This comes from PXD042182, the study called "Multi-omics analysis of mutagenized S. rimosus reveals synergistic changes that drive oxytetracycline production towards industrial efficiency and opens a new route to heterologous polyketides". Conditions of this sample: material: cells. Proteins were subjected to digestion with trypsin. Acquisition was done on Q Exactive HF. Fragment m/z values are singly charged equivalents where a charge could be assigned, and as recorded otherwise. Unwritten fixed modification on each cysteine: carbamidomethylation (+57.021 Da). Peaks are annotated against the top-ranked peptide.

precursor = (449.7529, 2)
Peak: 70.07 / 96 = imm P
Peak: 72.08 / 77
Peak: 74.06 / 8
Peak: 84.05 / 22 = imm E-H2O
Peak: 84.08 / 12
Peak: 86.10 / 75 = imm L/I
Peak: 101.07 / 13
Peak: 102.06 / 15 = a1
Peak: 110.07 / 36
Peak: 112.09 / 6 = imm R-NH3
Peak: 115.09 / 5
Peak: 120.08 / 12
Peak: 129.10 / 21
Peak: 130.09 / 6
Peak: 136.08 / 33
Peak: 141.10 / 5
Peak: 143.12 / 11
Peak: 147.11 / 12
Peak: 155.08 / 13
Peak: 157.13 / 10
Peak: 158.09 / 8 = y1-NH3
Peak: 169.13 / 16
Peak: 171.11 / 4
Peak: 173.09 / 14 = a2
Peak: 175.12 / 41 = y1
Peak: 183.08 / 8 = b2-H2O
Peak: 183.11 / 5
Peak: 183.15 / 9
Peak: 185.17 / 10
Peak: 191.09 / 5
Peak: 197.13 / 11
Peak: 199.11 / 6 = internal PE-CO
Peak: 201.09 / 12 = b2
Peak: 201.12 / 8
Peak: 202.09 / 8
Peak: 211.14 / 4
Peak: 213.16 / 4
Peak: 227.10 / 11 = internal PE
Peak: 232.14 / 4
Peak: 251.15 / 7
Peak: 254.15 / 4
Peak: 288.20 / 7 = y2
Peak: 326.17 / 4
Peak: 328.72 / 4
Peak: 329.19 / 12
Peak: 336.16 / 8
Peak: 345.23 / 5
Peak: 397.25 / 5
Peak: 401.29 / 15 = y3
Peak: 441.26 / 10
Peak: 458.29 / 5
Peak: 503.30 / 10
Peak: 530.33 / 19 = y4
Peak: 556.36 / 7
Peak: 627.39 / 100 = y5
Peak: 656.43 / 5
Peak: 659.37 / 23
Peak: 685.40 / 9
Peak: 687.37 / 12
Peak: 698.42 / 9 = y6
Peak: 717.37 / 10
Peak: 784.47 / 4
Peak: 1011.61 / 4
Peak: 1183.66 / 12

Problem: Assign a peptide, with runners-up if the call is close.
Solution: EAAPEILR
Conf.: near certain
Other possibilities: none close

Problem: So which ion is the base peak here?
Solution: m/z 627.39: y5, the last 5 residues (PEILR), charge 1+.

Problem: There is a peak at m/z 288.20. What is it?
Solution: The annotation at m/z 288.20 is y2, which stands for the last 2 residues (LR), charge 1+.

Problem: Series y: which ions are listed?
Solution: y1, y2, y3, y4, y5 and y6.